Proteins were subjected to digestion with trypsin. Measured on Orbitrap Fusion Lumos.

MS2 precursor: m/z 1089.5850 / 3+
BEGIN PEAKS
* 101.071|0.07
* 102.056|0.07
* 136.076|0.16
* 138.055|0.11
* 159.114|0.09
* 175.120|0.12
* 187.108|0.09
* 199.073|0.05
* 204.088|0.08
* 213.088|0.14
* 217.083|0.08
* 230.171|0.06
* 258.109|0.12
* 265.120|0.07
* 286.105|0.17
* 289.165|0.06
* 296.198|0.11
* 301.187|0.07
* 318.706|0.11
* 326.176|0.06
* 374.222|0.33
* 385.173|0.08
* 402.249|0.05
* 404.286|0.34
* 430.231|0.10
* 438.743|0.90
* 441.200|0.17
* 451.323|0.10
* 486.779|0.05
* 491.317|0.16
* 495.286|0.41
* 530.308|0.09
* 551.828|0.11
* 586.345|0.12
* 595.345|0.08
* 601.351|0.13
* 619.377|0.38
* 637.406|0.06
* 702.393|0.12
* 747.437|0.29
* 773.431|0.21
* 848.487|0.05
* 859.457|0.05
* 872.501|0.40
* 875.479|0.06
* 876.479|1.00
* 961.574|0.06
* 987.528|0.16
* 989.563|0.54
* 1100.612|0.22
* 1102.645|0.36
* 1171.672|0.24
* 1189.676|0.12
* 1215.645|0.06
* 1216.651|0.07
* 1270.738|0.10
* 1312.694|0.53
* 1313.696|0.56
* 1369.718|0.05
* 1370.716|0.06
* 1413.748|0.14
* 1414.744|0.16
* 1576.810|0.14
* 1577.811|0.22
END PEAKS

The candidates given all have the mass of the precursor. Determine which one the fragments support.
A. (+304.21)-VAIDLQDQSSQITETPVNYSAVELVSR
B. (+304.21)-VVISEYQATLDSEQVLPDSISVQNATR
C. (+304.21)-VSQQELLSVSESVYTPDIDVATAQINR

It is C, (+304.21)-VSQQELLSVSESVYTPDIDVATAQINR. In terms of matched b and y ions, the counts are 2 for A, 2 for B and 22 for C.

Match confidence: fairly confident
Peak annotations: y(1) (175.120) | y(2) (289.165) | y(3) (402.249) | y(4) (530.308) | y(5) (601.351) | y(6) (702.393) | y(7) (773.431) | y(8) (872.501) | y(9) (987.528) | y(10) (1100.612) | y(11) (1215.645) | y(12) (1312.694) | y(13) (1413.748) | y(14) (1576.810) | b(1) (404.286) | b(2) (491.317) | b(3) (619.377) | b(4) (747.437) | b(5) (876.479) | b(6) (989.563) | b(7) (1102.645) | b(8) (1189.676) | b(5)-NH3 (859.457) | b(8)-H2O (1171.672) | b(9)-H2O (1270.738) | a(5) (848.487) | a(6) (961.574) | int. SV-CO (159.114) | int. SV (187.108) | int. SE-H2O (199.073) | int. PD (213.088) | int. SE (217.083) | int. QE (258.109) | int. YT (265.120) | int. PDI (326.176) | int. PDID (441.200) | immonium Q (101.071) | immonium E (102.056) | immonium Y (136.076) | y(11) isotope (1216.651) | y(12) isotope (1313.696) | y(13) isotope (1414.744) | y(14) isotope (1577.811)